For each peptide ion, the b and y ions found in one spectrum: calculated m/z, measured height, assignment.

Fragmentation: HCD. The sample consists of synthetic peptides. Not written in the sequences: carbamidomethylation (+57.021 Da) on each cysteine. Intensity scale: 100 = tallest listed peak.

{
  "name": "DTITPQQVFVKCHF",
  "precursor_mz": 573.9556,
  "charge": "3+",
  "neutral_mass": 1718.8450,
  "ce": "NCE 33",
  "mass_to_charge": [166.086, 217.082, 303.145, 330.166, 419.207, 431.214, 463.176, 532.771, 591.271, 596.800, 645.327, 690.339, 695.850, 752.392, 837.408, 883.452, 936.476, 1064.535, 1192.593, 1289.646],
  "relInt": [97, 40, 26, 7, 3, 17, 18, 3, 26, 9, 100, 15, 44, 3, 26, 2, 14, 12, 3, 2],
  "ann": ["y1", "b2", "y2", "b3", "y6^2", "b4", "y3", "y8^2", "y4", "y9^2", "y10^2", "y5", "y11^2", "y12^2", "y6", "b8", "y7", "y8", "y9", "y10"]
}

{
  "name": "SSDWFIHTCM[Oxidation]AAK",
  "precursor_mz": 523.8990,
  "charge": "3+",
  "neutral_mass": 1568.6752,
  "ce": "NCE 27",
  "mass_to_charge": [147.113, 175.071, 218.150, 290.098, 417.683, 474.225, 476.178, 547.760, 640.799, 697.301, 698.313, 741.829, 834.360, 947.444],
  "relInt": [21, 42, 4, 7, 15, 16, 4, 39, 51, 18, 100, 40, 25, 14],
  "ann": ["y1", "b2", "y2", "b3", "y7^2", "y8^2", "b4", "y9^2", "y10^2", "y6", "y11^2", "y12^2", "y7", "y8"]
}

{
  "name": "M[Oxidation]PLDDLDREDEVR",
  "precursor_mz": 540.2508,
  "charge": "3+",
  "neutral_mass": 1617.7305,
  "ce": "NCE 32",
  "mass_to_charge": [175.119, 245.095, 274.187, 358.180, 402.204, 403.230, 459.717, 516.259, 518.257, 573.773, 588.233, 608.761, 631.286, 647.299, 673.282, 687.828, 736.355, 803.401, 1101.488],
  "relInt": [15, 7, 44, 5, 23, 14, 17, 56, 5, 37, 1, 1, 100, 4, 2, 67, 91, 1, 3],
  "ann": ["y1", "b2", "y2", "b3", "y6^2", "y3", "y7^2", "y8^2", "y4", "y9^2", "b5", "b10^2", "y10^2", "y5", "b11^2", "y11^2", "y12^2", "y6", "b9"]
}

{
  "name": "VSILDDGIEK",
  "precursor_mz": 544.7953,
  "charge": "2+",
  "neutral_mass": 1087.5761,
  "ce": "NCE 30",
  "mass_to_charge": [147.113, 187.108, 276.155, 300.192, 389.239, 395.203, 446.261, 451.745, 495.261, 561.288, 676.315, 789.399, 902.483, 989.515],
  "relInt": [13, 37, 10, 10, 1, 3, 15, 12, 2, 18, 60, 100, 45, 52],
  "ann": ["y1", "b2", "y2", "b3", "y3", "y7^2", "y4", "y8^2", "y9^2", "y5", "y6", "y7", "y8", "y9"]
}